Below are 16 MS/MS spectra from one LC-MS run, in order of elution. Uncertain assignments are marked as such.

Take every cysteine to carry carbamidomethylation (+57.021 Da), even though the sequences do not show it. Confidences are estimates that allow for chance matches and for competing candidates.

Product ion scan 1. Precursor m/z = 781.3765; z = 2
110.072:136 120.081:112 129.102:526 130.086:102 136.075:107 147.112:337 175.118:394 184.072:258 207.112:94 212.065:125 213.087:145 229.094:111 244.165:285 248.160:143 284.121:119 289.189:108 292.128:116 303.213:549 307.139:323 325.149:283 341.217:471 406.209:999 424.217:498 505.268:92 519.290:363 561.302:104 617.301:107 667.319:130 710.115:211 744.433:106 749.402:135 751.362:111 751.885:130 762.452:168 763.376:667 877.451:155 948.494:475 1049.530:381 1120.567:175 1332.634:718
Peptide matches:
* NNPDATAQMLSDKR picked at isotope +1, 0.99
Monoisotopic mass: 1559.7362 Da
Share of listed intensity explained: 32%
Backbone bonds with an ion: 9 of 13
Marked peaks:
175.118	y(1)
212.065	b(2)-NH3
229.094	b(2)
284.121	internal PDA
303.213	y(2)
505.268	y(4)
749.402	y(6)
877.451	y(7)
948.494	y(8)
1049.530	y(9)
1120.567	y(10)
1332.634	y(12)

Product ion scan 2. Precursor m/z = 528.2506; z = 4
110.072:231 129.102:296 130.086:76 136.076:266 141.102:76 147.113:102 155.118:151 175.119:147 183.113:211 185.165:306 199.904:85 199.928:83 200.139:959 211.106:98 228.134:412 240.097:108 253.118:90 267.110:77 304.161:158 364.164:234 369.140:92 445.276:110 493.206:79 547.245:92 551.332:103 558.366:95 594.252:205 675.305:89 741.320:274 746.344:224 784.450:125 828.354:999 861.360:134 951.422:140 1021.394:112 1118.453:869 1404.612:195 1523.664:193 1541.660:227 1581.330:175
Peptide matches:
* VINIEHTGKPCDAQNEER, 0.90
Monoisotopic mass: 2108.9909 Da
Error: -8.3 ppm
Share of listed intensity explained: 34%
Backbone bonds with an ion: 10 of 17
Marked peaks:
110.072	Imm-H
175.119	y(1)
185.165	a(2)
304.161	y(2)
547.245	y(4)
675.305	y(5)
746.344	y(6)
861.360	y(7)
1021.394	y(8)
1118.453	y(9)
1404.612	y(12)
1523.664	y(13)-H2O
1541.660	y(13)

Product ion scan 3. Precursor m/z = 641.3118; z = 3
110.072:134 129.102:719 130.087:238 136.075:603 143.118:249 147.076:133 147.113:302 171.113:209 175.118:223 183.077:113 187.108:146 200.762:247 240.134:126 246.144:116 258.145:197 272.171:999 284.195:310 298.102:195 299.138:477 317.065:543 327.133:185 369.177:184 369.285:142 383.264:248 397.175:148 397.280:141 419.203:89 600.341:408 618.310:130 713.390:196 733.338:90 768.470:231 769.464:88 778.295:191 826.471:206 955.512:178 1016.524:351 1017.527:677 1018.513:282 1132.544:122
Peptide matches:
* KEDDFRN[+0.9840]GIIDVENEK, 0.70
* anything else, 0.30
Marked peaks:
129.102	y(1)-H2O
130.087	y(1)-NH3
147.113	y(1)
240.134	b(2)-H2O
258.145	b(2)
618.310	y(5)
733.338	y(6)
1016.524	y(9)

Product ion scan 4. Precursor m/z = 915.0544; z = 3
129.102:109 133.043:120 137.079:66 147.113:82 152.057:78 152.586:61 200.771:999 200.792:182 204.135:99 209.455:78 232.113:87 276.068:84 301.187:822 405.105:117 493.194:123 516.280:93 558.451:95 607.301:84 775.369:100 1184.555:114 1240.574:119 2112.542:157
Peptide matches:
* KATLCDICEDEDCEDLCVSQPGK picked at isotope +1, 0.60
* anything else, 0.40
Marked peaks:
129.102	y(1)-H2O
133.043	Imm-C(cam)
147.113	y(1)
204.135	y(2)
301.187	b(3)
405.105	internal CED
516.280	y(5)
775.369	y(7)

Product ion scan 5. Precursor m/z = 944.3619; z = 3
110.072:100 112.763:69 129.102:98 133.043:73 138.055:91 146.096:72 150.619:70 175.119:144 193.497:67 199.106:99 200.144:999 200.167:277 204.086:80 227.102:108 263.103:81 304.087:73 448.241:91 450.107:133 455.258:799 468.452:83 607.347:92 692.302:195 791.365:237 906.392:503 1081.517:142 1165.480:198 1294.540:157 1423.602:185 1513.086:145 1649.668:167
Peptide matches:
* CECPEGYNGNPEEECVDVDECLR picked at isotope +1, 0.80
* CECPEGYN[+0.9840]GNPEEECVDVDECLR, 0.05
Marked peaks for the leading candidate:
133.043	a(1)
175.119	y(1)
448.241	y(3)
450.107	b(3)
692.302	y(5)
791.365	y(6)
906.392	y(7)
1165.480	y(9)
1294.540	y(10)
1423.602	y(11)
1649.668	y(13)

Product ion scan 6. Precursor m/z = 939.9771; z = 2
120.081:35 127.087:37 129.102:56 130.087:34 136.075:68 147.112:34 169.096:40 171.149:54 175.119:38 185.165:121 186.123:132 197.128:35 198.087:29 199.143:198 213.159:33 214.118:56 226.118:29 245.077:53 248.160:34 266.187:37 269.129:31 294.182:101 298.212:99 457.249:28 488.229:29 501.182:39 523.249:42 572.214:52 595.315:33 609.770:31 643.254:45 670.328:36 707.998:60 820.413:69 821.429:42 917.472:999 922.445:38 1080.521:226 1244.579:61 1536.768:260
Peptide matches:
* NVAGPPVYYPPGAAEFTK picked at isotope +1, 0.90
Monoisotopic mass: 1876.9359 Da
Share of listed intensity explained: 58%
Backbone bonds with an ion: 7 of 17
Marked peaks:
120.081	Imm-F
129.102	y(1)-H2O
130.087	y(1)-NH3
136.075	Imm-Y
147.112	y(1)
186.123	a(2)
197.128	internal PV
214.118	b(2)
226.118	internal AGP
248.160	y(2)
294.182	internal PPV
523.249	internal PPGAAE
595.315	y(5)
820.413	y(8)
917.472	y(9)
1536.768	y(14)

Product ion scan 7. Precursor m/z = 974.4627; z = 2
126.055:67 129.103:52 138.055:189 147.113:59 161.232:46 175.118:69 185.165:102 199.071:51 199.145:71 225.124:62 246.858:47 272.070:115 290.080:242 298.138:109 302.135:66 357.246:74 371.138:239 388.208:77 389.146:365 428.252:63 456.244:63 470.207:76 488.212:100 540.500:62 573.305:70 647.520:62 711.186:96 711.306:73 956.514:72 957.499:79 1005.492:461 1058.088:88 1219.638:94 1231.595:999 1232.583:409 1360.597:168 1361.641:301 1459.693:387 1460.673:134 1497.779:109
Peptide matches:
* ECVVVEPEPGIAEEFSR picked at isotope +1, 0.90
Monoisotopic mass: 1945.9091 Da
Share of listed intensity explained: 50%
Backbone bonds with an ion: 6 of 16
Marked peaks:
175.118	y(1)
272.070	b(2)-H2O
290.080	b(2)
371.138	b(3)-H2O
389.146	b(3)
470.207	b(4)-H2O
488.212	b(4)
1005.492	y(9)
1231.595	y(11)
1459.693	y(13)

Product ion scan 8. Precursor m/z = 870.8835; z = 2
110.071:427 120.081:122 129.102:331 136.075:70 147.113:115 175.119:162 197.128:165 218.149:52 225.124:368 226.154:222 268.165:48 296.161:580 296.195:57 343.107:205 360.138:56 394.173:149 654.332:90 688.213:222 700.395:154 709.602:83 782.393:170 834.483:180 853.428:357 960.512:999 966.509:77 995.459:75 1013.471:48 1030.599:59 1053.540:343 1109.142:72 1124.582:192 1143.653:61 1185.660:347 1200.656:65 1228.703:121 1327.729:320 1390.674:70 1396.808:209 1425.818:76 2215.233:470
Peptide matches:
* CAQ[-17.0265]CNASLAQGGFFAR, 0.45
* CAQCN[-17.0265]ASLAQGGFFAR, 0.25
* anything else, 0.30
Marked peaks for the leading candidate:
120.081	Imm-F
175.119	y(1)
343.107	b(3)
654.332	y(6)
688.213	b(6)
782.393	y(7)
853.428	y(8)
966.509	y(9)
1053.540	y(10)
1124.582	y(11)

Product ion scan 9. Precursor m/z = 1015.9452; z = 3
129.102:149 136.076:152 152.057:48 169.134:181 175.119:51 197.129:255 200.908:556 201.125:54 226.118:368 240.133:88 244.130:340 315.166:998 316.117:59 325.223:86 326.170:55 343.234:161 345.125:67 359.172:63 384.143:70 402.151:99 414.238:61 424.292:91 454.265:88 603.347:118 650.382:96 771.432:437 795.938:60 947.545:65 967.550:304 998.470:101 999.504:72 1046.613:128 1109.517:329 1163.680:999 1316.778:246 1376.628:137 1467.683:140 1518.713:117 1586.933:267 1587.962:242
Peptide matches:
* [+43.0058]-TVAVPVEKPVPVTVPVKVPVPVPAPYPVK, 0.40
* anything else, 0.60
Marked peaks:
129.102	y(1)-H2O
136.076	Imm-Y
169.134	internal VP-CO
197.129	internal VP
201.125	internal VT
226.118	b(2)-H2O
244.130	b(2)
315.166	b(3)
325.223	y(3)-H2O
326.170	internal PVE
343.234	y(3)
414.238	b(4)
424.292	internal VPVK
454.265	internal PVEK
603.347	y(5)
650.382	internal PVEKPV
771.432	y(7)
967.550	y(9)
1163.680	y(11)
1316.778	y(25)++

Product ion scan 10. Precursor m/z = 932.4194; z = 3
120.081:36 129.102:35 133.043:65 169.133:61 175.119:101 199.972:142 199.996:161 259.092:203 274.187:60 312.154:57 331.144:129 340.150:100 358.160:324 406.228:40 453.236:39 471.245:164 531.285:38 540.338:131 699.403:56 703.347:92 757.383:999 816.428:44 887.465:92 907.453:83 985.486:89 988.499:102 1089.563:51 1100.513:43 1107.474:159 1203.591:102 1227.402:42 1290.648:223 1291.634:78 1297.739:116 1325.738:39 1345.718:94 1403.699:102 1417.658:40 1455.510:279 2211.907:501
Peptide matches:
* EEVIIPEGAEDCSLMDLDPEQEVR with a sodium ion in place of a proton (+21.982 Da) (unlocalised), 0.40
* anything else, 0.60
Marked peaks:
133.043	Imm-C(cam)
175.119	y(1)
259.092	b(2)
274.187	y(2)
340.150	b(3)-H2O
358.160	b(3)
453.236	b(4)-H2O
471.245	b(4)
531.285	y(4)
757.383	y(6)
985.486	y(8)
1100.513	y(9)
2211.907	y(19)

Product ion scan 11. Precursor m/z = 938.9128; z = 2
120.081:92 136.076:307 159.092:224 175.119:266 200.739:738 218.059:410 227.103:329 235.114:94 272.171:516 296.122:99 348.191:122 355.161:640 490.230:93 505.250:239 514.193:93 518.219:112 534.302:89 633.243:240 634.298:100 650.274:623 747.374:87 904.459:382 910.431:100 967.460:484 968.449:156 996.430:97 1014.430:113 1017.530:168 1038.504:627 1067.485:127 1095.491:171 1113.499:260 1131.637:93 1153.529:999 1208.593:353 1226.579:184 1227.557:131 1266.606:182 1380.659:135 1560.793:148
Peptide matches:
* GCMFNIDAGYLEGLCR picked at isotope +1, 0.99
Monoisotopic mass: 1874.8114 Da
Share of listed intensity explained: 40%
Backbone bonds with an ion: 11 of 15
Marked peaks:
120.081	Imm-F
136.076	Imm-Y
175.119	y(1)
218.059	b(2)
490.230	internal FNID
505.250	y(4)
634.298	y(5)
747.374	y(6)
910.431	y(7)
967.460	y(8)
1038.504	y(9)
1153.529	y(10)
1266.606	y(11)
1380.659	y(12)

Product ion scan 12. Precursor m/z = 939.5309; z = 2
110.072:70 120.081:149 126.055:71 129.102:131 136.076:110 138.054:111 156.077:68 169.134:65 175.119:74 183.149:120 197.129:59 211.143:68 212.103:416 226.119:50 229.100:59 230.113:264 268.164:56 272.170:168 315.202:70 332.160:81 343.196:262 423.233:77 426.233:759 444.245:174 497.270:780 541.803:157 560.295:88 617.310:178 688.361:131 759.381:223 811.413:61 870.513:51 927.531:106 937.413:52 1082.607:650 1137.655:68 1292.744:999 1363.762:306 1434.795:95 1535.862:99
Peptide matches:
* [+43.0058]-SVLTAAPLPLLAAGHGPLH, 0.90
Monoisotopic mass: 1877.0523 Da
Error: -2.7 ppm
Share of listed intensity explained: 81%
Backbone bonds with an ion: 12 of 18
Marked peaks:
110.072	Imm-H
156.077	y(1)
183.149	internal PL-CO
211.143	internal PL
212.103	b(2)-H2O
230.113	b(2)
268.164	internal GPL
315.202	a(3)
343.196	b(3)
423.233	y(4)
426.233	b(4)-H2O
444.245	b(4)
497.270	b(5)-H2O
541.803	y(11)++
560.295	y(5)
617.310	y(6)
688.361	y(7)
759.381	y(8)
1082.607	y(11)
1292.744	y(13)
1363.762	y(14)
1434.795	y(15)
1535.862	y(16)

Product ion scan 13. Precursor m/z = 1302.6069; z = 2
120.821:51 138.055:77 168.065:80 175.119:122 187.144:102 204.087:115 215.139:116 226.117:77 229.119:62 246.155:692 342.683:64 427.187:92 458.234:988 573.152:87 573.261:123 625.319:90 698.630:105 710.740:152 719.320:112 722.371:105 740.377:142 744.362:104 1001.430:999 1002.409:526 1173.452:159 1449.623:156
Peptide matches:
* TLTLDDVVLGQYIGDPESDDPDAR, 0.90
Monoisotopic mass: 2603.2239 Da
Error: -9.5 ppm
Share of listed intensity explained: 67%
Backbone bonds with an ion: 8 of 23
Marked peaks:
175.119	y(1)
187.144	a(2)
215.139	b(2)
229.119	internal LD
246.155	y(2)
458.234	y(4)
573.261	y(5)
740.377	b(7)-H2O
1001.430	y(9)
1173.452	y(11)
1449.623	y(13)

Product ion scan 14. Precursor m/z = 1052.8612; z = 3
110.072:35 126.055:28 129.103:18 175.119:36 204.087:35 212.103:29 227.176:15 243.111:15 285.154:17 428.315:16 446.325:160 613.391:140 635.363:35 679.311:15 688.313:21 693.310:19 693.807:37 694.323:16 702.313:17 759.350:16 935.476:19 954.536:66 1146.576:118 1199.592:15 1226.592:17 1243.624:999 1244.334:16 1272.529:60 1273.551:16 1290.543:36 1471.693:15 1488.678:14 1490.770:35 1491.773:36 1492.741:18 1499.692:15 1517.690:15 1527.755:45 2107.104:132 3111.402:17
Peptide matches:
* QNTN[+0.9840]GSRPMSDTILIGNLPPNTTWQMLR, 0.75
* anything else, 0.25
Marked peaks:
175.119	y(1)
212.103	internal PN
227.176	internal IL
243.111	b(2)
285.154	internal IGN
693.310	b(13)-H2O++
693.807	b(13)-NH3++
702.313	b(13)++
759.350	b(7)
935.476	y(7)
1146.576	y(9)
1226.592	y(10)-NH3
1243.624	y(10)
1272.529	b(12)-H2O
1290.543	b(12)
1499.692	b(14)-NH3
1527.755	y(13)

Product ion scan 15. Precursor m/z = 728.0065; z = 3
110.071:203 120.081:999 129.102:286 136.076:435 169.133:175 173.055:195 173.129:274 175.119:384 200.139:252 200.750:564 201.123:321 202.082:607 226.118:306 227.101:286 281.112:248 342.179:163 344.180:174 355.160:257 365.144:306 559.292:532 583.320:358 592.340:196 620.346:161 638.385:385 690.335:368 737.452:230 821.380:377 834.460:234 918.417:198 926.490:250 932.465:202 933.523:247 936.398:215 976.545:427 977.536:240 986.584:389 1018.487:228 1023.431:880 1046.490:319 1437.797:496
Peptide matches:
* DGAGPSGLLQQISDMMGAQGAR, carrying a sodium ion in place of a proton (+21.982 Da) at an undetermined site, 0.40
* anything else, 0.60
Marked peaks:
175.119	y(1)
226.118	internal AGP
559.292	y(6)
690.335	y(7)
821.380	y(8)
918.417	b(10)
936.398	y(9)
1018.487	a(11)
1023.431	y(10)
1046.490	b(11)

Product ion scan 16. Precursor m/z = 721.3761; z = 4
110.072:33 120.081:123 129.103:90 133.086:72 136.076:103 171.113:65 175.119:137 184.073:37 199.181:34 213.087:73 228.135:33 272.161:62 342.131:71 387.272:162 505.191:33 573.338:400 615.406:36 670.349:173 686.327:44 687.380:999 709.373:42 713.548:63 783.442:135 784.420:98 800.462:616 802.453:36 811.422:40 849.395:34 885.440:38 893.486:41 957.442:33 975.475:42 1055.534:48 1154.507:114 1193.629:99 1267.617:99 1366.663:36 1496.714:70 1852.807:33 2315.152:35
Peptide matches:
* LGTPDEYAQLAEHIVENSLLNGEVIR picked at isotope +2, 0.90
Monoisotopic mass: 2879.4665 Da
Share of listed intensity explained: 70%
Backbone bonds with an ion: 7 of 25
Marked peaks:
110.072	Imm-H
136.076	Imm-Y
171.113	b(2)
175.119	y(1)
213.087	internal PD
228.135	internal LN
272.161	b(3)
342.131	internal PDE
387.272	y(3)
505.191	internal PDEY
573.338	y(5)
670.349	y(6)-NH3
687.380	y(6)
783.442	y(7)-NH3
800.462	y(7)
957.442	b(9)-H2O
975.475	b(18)-H2O++

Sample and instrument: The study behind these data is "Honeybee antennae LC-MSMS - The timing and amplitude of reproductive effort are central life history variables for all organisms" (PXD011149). The sample material stems from Apis mellifera. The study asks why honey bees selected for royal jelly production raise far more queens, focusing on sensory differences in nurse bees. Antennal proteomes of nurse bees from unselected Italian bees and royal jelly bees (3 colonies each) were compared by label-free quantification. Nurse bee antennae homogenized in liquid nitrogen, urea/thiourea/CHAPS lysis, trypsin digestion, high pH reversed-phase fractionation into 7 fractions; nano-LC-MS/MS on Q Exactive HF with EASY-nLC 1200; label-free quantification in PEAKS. The proteins were cleaved with trypsin.